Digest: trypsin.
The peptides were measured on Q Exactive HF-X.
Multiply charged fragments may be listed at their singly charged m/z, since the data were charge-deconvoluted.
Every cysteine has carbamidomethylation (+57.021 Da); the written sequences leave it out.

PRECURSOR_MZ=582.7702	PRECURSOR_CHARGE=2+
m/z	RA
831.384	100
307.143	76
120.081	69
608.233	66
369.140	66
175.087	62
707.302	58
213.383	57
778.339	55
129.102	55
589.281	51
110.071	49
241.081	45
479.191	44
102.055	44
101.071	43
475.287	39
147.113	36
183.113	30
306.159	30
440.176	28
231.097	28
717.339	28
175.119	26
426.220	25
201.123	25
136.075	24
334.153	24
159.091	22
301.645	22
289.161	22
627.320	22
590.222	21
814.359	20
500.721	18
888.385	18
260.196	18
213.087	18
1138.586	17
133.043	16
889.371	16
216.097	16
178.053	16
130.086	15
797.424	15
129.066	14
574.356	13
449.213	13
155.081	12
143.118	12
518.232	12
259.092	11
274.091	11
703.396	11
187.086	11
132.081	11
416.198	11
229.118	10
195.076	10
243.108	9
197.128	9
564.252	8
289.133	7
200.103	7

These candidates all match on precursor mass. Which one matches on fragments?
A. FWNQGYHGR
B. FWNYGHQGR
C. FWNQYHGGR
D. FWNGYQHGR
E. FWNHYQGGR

Choice C, FWNQYHGGR.

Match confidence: 99%
Peak annotations: 175.12 = y1 | 289.16 = y3 | 426.22 = y4 | 589.28 = y5 | 717.34 = y6 | 831.38 = y7 | 416.20 = y7^2+ | 334.15 = b2 | 814.36 = y7-NH3 | 500.72 = y8-NH3^2+ | 306.16 = a2 | 101.07 = Q immonium | 110.07 = H immonium | 120.08 = F immonium | 136.08 = Y immonium | 159.09 = W immonium